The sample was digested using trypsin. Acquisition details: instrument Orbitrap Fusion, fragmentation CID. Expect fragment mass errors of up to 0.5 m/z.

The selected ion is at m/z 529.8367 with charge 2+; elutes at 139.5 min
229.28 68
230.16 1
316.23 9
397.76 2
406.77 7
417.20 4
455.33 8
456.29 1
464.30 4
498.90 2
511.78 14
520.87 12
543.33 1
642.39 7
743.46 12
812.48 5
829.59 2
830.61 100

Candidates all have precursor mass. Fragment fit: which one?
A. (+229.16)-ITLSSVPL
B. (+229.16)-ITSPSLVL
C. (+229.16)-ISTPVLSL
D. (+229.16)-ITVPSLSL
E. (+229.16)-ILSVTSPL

E ((+229.16)-ILSVTSPL).

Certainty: secure
Annotation:
229.28 y2
316.23 y3
417.20 y4
543.33 b3
642.39 b4
743.46 b5
830.61 b6
812.48 b6-H2O
520.87 parent-H2O^2+